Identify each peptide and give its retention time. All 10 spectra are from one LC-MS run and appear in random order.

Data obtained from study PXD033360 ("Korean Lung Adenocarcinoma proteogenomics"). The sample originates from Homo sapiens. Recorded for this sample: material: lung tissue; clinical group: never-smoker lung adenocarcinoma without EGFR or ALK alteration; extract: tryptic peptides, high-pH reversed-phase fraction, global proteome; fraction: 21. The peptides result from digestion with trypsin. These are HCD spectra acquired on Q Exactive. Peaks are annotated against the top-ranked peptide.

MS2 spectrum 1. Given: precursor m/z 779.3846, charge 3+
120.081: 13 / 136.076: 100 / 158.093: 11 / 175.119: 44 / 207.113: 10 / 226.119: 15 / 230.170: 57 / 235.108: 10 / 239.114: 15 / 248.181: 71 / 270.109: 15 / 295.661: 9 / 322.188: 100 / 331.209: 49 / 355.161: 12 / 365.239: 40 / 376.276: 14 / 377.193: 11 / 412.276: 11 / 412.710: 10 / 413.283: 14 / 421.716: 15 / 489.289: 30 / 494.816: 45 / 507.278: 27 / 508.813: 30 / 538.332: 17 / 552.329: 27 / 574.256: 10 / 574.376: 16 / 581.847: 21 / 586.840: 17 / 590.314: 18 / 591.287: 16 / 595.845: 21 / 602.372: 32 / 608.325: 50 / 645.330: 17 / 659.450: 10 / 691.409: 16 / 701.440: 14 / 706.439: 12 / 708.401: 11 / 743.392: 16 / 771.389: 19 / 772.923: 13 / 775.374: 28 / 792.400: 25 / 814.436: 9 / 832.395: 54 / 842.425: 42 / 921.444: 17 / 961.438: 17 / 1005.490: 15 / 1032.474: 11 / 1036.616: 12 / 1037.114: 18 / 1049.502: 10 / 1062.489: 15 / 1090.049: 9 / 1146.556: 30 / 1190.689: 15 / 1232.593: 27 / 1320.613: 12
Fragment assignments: [(175.12, "y1 +R"), (322.19, "y2 +F"), (591.29, "y5 +PGD"), (775.37, "y7 +PS"), (832.40, "y8 +G"), (961.44, "y9 +E"), (1062.49, "y10 +T"), (1232.59, "y12 +GL"), (507.28, "b2 +[+229.1629]-YN"), (608.33, "b3 +T"), (771.39, "b4 +Y"), (842.43, "b5 +A"), (1005.49, "b6 +Y"), (158.09, "y1-NH3"), (590.31, "b3-H2O"), (365.24, "a1"), (743.39, "a4"), (814.44, "a5"), (207.11, "YA-CO internal"), (235.11, "YA internal"), (270.11, "PGD internal"), (120.08, "Imm-F"), (136.08, "Imm-Y"), (230.17, "intact tag")]
Candidates, best first:
#1 [+229.1629]-YNTYAYVGLTEGPSPGDFR - 0.99
Recorded at 143.9 min

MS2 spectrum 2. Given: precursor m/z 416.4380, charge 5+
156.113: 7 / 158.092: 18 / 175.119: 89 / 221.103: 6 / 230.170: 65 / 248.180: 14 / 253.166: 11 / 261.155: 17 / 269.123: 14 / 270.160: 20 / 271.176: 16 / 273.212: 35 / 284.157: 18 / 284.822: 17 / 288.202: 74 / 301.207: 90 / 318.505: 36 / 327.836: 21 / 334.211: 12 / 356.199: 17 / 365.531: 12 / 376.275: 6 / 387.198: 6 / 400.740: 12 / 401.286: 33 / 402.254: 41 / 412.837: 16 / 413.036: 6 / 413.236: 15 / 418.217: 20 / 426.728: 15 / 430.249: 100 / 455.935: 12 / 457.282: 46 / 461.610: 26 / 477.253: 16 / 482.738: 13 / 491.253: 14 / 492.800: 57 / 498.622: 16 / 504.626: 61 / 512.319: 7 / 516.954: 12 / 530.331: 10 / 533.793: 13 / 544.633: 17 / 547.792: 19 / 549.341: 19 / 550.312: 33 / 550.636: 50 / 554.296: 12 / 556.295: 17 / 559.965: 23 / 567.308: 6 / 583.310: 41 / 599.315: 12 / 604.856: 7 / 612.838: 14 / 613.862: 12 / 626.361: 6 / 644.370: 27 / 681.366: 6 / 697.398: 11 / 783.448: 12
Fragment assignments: [(175.12, "y1 +R"), (288.20, "y2 +I"), (401.29, "y3 +L"), (530.33, "y4 +E"), (644.37, "y5 +N"), (400.74, "y6^2 +R"), (457.28, "y7^2 +L"), (492.80, "y8^2 +A"), (549.34, "y9^2 +L"), (613.86, "y10^2 +E"), (461.61, "y11^3 +R"), (504.63, "y12^3 +E"), (550.31, "y13^3 +H"), (301.21, "b1 +[+229.1629]-A"), (430.25, "b2 +E"), (567.31, "b3 +H"), (284.16, "b3^2"), (426.73, "b5^2 +ER"), (284.82, "b5^3"), (491.25, "b6^2 +E"), (327.84, "b6^3"), (547.79, "b7^2 +L"), (365.53, "b7^3"), (583.31, "b8^2 +A"), (516.95, "b11^3 +LRN"), (559.97, "b12^3 +E"), (158.09, "y1-NH3"), (271.18, "y2-NH3"), (512.32, "y4-H2O"), (626.36, "y5-H2O"), (783.45, "y6-NH3"), (604.86, "y10-H2O^2"), (418.22, "b5-NH3^2"), (482.74, "b6-NH3^2"), (273.21, "a1"), (402.25, "a2"), (412.84, "parent-H2O^5"), (413.04, "parent-NH3^5"), (230.17, "intact tag"), (413.24, "parent-NH3^5 iso1")]
Candidates, best first:
#1 [+229.1629]-AEHERELALRNELIR - 0.99
Recorded at 103.1 min

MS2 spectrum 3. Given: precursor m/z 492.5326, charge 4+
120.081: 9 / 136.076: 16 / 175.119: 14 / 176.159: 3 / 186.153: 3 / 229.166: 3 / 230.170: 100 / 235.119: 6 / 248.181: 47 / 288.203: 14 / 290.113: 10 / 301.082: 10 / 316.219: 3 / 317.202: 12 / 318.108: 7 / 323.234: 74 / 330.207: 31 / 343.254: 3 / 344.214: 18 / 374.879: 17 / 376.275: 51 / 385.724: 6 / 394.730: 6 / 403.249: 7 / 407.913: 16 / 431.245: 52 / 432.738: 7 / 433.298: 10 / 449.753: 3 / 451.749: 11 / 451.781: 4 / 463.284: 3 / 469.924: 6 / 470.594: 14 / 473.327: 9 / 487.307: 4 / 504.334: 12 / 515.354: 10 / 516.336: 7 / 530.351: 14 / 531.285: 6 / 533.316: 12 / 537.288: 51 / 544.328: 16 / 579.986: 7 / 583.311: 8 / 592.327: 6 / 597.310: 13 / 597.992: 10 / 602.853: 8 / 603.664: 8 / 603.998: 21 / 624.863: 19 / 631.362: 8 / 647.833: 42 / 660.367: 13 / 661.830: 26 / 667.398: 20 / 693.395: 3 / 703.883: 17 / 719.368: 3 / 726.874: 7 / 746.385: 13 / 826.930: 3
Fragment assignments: [(376.28, "y1 +K[+229.1629]"), (323.23, "y3^2 +LR"), (451.78, "y5^2 +QE"), (533.32, "y6^2 +Y"), (407.91, "y7^3 +R"), (317.20, "b1 +[+229.1629]-S"), (431.25, "b2 +N"), (544.33, "b3 +L"), (631.36, "b4 +S"), (746.39, "b5 +D"), (451.75, "b6^2 +R"), (597.31, "b8^2 +YQ"), (661.83, "b9^2 +E"), (531.29, "b11^3 +LR"), (515.35, "y2-NH3"), (602.85, "y7-NH3^2"), (660.37, "y8-NH3^2"), (703.88, "y9-NH3^2"), (403.25, "a2"), (516.34, "a3"), (136.08, "Imm-Y"), (230.17, "intact tag")]
Candidates, best first:
#1 [+229.1629]-SNLSDRYQELRK[+229.1629] - 0.99
Recorded at 101.9 min

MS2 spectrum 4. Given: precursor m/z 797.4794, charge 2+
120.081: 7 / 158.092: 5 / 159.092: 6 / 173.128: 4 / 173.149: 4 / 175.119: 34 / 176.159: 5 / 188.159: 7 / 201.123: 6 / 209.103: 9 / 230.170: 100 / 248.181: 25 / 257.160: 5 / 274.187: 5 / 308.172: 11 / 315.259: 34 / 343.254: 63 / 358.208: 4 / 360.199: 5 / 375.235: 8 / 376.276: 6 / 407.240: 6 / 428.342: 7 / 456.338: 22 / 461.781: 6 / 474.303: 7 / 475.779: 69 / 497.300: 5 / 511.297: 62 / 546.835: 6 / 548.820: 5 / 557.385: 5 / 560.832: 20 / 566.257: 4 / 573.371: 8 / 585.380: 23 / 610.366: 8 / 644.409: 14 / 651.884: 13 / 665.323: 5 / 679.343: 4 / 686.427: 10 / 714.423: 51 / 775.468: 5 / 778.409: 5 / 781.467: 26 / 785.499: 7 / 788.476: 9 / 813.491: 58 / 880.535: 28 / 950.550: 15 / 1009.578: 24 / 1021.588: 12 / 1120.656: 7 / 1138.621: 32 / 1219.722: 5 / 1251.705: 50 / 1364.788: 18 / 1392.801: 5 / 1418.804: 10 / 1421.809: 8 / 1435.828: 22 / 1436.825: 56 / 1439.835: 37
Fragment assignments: [(175.12, "y1 +R"), (274.19, "y2 +V"), (375.24, "y3 +T"), (474.30, "y4 +V"), (573.37, "y5 +V"), (644.41, "y6 +A"), (781.47, "y7 +H"), (880.54, "y8 +V"), (1009.58, "y9 +E"), (1138.62, "y10 +E"), (1251.71, "y11 +I"), (343.25, "b1 +[+229.1629]-L"), (456.34, "b2 +I"), (585.38, "b3 +E"), (714.42, "b4 +E"), (813.49, "b5 +V"), (950.55, "b6 +H"), (475.78, "b6^2"), (1021.59, "b7 +A"), (511.30, "b7^2"), (1120.66, "b8 +V"), (560.83, "b8^2"), (1219.72, "b9 +V"), (610.37, "b9^2"), (158.09, "y1-NH3"), (257.16, "y2-NH3"), (358.21, "y3-NH3"), (651.88, "b10-H2O^2"), (315.26, "a1"), (428.34, "a2"), (557.39, "a3"), (686.43, "a4"), (785.50, "a5"), (788.48, "parent-H2O^2"), (173.13, "VT-CO internal"), (201.12, "VT internal"), (209.10, "HA internal"), (308.17, "VHA internal"), (407.24, "VHAV internal"), (230.17, "intact tag")]
Candidates, best first:
#1 [+229.1629]-LIEEVHAVVTVR - 0.99
Recorded at 147.8 min

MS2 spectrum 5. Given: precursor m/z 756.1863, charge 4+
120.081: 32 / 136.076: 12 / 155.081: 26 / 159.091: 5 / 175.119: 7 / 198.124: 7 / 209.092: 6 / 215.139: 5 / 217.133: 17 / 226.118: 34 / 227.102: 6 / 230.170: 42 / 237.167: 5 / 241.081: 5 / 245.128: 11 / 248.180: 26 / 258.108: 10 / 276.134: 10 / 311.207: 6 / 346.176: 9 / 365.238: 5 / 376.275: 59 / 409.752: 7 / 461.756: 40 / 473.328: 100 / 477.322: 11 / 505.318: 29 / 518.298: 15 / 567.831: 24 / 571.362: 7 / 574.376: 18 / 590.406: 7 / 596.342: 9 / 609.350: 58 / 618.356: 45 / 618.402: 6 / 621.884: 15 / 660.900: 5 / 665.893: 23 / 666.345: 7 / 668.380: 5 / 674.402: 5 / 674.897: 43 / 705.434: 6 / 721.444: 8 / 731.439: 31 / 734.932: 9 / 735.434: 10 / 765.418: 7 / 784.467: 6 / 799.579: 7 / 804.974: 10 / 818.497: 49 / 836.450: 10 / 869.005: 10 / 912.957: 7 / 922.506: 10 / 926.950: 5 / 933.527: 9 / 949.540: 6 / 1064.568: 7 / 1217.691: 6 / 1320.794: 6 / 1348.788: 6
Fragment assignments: [(376.28, "y1 +K[+229.1629]"), (473.33, "y2 +P"), (237.17, "y2^2"), (574.38, "y3 +T"), (721.44, "y4 +F"), (818.50, "y5 +P"), (409.75, "y5^2"), (922.51, "b6"), (461.76, "b6^2"), (518.30, "b7^2 +I"), (567.83, "b8^2 +V"), (618.36, "b9^2 +T"), (1348.79, "b10 +I"), (674.90, "b10^2"), (731.44, "b11^2 +I"), (804.97, "b12^2 +F"), (869.01, "b13^2 +Q"), (933.53, "b14^2 +E"), (505.32, "b2-H2O"), (618.40, "b3-H2O"), (1217.69, "b9-H2O"), (609.35, "b9-H2O^2"), (665.89, "b10-H2O^2"), (1320.79, "a10"), (155.08, "PG internal"), (209.09, "EP-H2O internal"), (215.14, "TI internal"), (217.13, "PF-CO internal"), (226.12, "PGA internal"), (227.10, "EP internal"), (245.13, "PF internal"), (258.11, "QE internal"), (276.13, "FQ internal"), (346.18, "PFT internal"), (120.08, "Imm-F"), (230.17, "intact tag")]
Candidates, best first:
#1 [+229.1629]-RHIGNDIVTIIFQEPGALPFTPK[+229.1629] - 0.99
Recorded at 167.9 min

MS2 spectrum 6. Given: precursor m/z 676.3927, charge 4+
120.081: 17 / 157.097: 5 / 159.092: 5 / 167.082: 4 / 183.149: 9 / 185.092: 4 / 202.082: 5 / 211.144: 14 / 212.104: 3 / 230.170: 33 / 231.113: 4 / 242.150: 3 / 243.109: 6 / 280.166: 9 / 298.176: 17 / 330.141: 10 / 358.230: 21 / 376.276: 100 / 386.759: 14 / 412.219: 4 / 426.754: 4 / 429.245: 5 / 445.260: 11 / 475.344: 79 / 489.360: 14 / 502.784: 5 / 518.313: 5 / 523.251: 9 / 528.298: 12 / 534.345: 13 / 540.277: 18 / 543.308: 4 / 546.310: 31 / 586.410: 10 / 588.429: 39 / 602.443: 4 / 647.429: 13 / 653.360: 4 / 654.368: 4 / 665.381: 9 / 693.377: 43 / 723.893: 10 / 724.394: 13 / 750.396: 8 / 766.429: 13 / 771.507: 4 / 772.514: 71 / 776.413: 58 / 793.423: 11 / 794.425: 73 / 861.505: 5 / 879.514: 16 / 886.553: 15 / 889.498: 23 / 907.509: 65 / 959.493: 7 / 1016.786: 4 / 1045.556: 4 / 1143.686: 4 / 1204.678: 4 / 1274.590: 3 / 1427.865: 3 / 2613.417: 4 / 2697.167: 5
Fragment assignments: [(376.28, "y1 +K[+229.1629]"), (475.34, "y2 +V"), (588.43, "y3 +L"), (772.51, "y5 +PS"), (386.76, "y5^2"), (886.55, "y6 +N"), (1143.69, "y9 +ASV"), (358.23, "b1 +[+229.1629]-Q"), (445.26, "b2 +S"), (546.31, "b3 +T"), (693.38, "b4 +F"), (794.43, "b5 +T"), (907.51, "b6 +L"), (1204.68, "b9 +PLS"), (528.30, "b3-H2O"), (776.41, "b5-H2O"), (889.50, "b6-H2O"), (518.31, "a3"), (665.38, "a4"), (766.43, "a5"), (879.51, "a6"), (157.10, "PS-CO internal"), (167.08, "PS-H2O internal"), (183.15, "LP-CO internal"), (185.09, "PS internal"), (202.08, "SN internal"), (211.14, "LP internal"), (212.10, "NP internal"), (242.15, "QL internal"), (243.11, "NQ internal"), (280.17, "PLS-H2O internal"), (298.18, "PLS internal"), (330.14, "SNQ internal"), (412.22, "PLSN internal"), (540.28, "PLSNQ internal"), (653.36, "PLSNQL internal"), (120.08, "Imm-F"), (230.17, "intact tag")]
Candidates, best first:
#1 [+229.1629]-QSTFTLPLSNQLASVNPSLVK[+229.1629] - 0.99
Recorded at 170.3 min

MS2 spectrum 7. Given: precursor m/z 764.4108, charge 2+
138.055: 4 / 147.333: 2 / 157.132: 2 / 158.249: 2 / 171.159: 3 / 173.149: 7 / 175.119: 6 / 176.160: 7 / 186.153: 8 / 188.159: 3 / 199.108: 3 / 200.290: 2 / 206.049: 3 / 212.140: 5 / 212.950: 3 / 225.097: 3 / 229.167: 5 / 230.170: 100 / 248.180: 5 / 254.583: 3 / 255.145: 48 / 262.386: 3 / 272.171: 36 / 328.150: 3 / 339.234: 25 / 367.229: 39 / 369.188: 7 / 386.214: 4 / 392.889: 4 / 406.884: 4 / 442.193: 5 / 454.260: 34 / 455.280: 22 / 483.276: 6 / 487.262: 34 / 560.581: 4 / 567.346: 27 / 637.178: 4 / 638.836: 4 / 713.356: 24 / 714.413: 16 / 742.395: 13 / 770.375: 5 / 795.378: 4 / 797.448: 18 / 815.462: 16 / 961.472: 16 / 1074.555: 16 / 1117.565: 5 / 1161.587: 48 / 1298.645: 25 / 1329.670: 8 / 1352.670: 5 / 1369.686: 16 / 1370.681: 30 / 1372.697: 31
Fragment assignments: [(175.12, "y1 +R"), (272.17, "y2 +P"), (386.21, "y3 +N"), (487.26, "y4 +T"), (713.36, "y6 +PE"), (961.47, "y8 +FT"), (1074.56, "y9 +I"), (1161.59, "y10 +S"), (367.23, "b1 +[+229.1629]-H"), (454.26, "b2 +S"), (567.35, "b3 +I"), (714.41, "b4 +F"), (815.46, "b5 +T"), (255.15, "y2-NH3"), (369.19, "y3-NH3"), (797.45, "b5-H2O"), (339.23, "a1"), (199.11, "TP internal"), (328.15, "TPE internal"), (442.19, "PETN internal"), (230.17, "intact tag")]
Candidates, best first:
#1 [+229.1629]-HSIFTPETNPR - 0.99
Recorded at 100.8 min

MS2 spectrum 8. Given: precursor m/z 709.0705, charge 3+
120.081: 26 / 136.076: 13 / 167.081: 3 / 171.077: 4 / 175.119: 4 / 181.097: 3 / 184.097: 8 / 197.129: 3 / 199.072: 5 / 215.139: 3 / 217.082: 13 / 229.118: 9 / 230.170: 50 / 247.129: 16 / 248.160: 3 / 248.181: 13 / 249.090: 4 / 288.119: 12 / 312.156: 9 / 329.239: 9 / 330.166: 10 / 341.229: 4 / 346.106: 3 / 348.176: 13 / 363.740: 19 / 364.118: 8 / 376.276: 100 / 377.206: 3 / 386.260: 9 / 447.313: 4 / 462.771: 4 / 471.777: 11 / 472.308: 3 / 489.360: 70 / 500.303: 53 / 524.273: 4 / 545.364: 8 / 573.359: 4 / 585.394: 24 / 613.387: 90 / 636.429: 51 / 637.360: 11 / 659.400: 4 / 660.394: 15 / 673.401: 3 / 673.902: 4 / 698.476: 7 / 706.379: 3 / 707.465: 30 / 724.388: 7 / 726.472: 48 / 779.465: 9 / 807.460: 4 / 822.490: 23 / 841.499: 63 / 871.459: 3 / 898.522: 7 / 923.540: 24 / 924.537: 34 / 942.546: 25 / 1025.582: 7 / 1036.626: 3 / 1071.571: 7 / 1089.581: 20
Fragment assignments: [(376.28, "y1 +K[+229.1629]"), (489.36, "y2 +L"), (636.43, "y3 +F"), (707.47, "y4 +A"), (822.49, "y5 +D"), (923.54, "y6 +T"), (1036.63, "y7 +I"), (329.24, "b1 +[+229.1629]-V"), (386.26, "b2 +G"), (500.30, "b3 +N"), (613.39, "b4 +I"), (726.47, "b5 +I"), (841.50, "b6 +D"), (942.55, "b7 +T"), (1089.58, "b8 +M[+15.9949]"), (924.54, "b7-H2O"), (1025.58, "b8-CH4SO"), (1071.57, "b8-H2O"), (472.31, "a3"), (585.39, "a4"), (698.48, "a5"), (197.13, "IT-H2O internal"), (199.07, "DT-H2O internal"), (215.14, "IT internal"), (217.08, "DT internal"), (229.12, "ID internal"), (249.09, "TM[+15.9949] internal"), (288.12, "TDA internal"), (312.16, "IDT-H2O internal"), (330.17, "IDT internal"), (346.11, "DTM[+15.9949]-H2O internal"), (364.12, "DTM[+15.9949] internal"), (120.08, "Imm-F"), (230.17, "intact tag")]
Candidates, best first:
#1 [+229.1629]-VGNIIDTM[+15.9949]ITDAFLK[+229.1629] - 0.99
Recorded at 175.2 min

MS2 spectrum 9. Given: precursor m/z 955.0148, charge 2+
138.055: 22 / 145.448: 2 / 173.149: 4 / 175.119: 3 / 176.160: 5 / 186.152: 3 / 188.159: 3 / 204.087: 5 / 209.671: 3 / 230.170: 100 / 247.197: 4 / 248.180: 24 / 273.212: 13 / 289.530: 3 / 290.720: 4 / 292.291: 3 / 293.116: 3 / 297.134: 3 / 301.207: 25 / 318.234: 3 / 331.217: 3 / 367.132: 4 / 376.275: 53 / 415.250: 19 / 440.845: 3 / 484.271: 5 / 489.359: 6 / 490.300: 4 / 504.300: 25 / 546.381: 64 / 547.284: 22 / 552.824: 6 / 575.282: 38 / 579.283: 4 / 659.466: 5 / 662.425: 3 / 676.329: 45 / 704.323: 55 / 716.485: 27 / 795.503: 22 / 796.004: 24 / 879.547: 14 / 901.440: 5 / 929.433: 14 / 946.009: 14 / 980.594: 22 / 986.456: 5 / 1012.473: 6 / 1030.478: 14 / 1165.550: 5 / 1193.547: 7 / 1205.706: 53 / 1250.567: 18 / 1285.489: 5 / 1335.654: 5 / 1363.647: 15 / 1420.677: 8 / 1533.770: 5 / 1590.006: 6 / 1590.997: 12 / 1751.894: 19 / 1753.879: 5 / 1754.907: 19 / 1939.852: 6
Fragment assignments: [(376.28, "y1 +K[+229.1629]"), (489.36, "y2 +L"), (546.38, "y3 +G"), (659.47, "y4 +I"), (716.49, "y5 +G"), (879.55, "y6 +Y"), (980.59, "y7 +T"), (1205.71, "y9 +PQ"), (301.21, "b1 +[+229.1629]-A"), (415.25, "b2 +N"), (575.28, "b3 +C[+57.0215]"), (704.32, "b4 +E"), (929.43, "b6 +PQ"), (1030.48, "b7 +T"), (1193.55, "b8 +Y"), (1250.57, "b9 +G"), (1363.65, "b10 +I"), (1420.68, "b11 +G"), (1533.77, "b12 +L"), (1012.47, "b7-H2O"), (273.21, "a1"), (547.28, "a3"), (676.33, "a4"), (901.44, "a6"), (1165.55, "a8"), (1335.65, "a10"), (946.01, "parent-H2O^2"), (230.17, "intact tag")]
Candidates, best first:
#1 [+229.1629]-ANC[+57.0215]EPQTYGIGLK[+229.1629] - 0.99
Recorded at 137.6 min

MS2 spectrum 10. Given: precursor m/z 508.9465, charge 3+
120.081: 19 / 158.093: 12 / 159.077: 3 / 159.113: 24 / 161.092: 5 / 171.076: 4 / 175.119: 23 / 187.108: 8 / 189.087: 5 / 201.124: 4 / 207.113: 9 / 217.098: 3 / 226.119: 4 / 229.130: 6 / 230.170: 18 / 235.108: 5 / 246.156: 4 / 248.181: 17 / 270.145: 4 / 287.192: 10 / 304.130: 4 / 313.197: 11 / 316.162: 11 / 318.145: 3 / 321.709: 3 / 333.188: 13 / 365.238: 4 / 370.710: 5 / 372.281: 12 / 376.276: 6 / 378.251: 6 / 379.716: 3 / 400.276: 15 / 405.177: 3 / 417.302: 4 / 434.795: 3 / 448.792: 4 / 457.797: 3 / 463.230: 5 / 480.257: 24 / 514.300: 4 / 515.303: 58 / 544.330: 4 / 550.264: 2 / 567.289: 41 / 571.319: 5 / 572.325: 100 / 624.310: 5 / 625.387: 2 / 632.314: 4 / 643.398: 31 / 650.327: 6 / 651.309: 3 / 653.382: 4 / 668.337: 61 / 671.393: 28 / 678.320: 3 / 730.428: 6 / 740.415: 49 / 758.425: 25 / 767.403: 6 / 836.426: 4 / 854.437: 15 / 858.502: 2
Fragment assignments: [(175.12, "y1 +R"), (246.16, "y2 +A"), (333.19, "y3 +S"), (480.26, "y4 +F"), (567.29, "y5 +S"), (668.34, "y6 +T"), (767.40, "y7 +V"), (854.44, "y8 +S"), (287.19, "b1 +[+229.1629]-G"), (400.28, "b2 +I"), (515.30, "b3 +D"), (572.33, "b4 +G"), (671.39, "b5 +V"), (758.43, "b6 +S"), (158.09, "y1-NH3"), (229.13, "y2-NH3"), (316.16, "y3-NH3"), (463.23, "y4-NH3"), (550.26, "y5-NH3"), (650.33, "y6-H2O"), (651.31, "y6-NH3"), (836.43, "y8-H2O"), (653.38, "b5-H2O"), (740.42, "b6-H2O"), (372.28, "a2"), (544.33, "a4"), (643.40, "a5"), (730.43, "a6"), (159.08, "SA internal"), (159.11, "VS-CO internal"), (161.09, "TS-CO internal"), (171.08, "TS-H2O internal"), (187.11, "VS internal"), (189.09, "TS internal"), (201.12, "VT internal"), (207.11, "SF-CO internal"), (217.10, "SF-H2O internal"), (235.11, "SF internal"), (120.08, "Imm-F"), (230.17, "intact tag")]
Candidates, best first:
#1 [+229.1629]-GIDGVSVTSFSAR - 0.99
Recorded at 144.0 min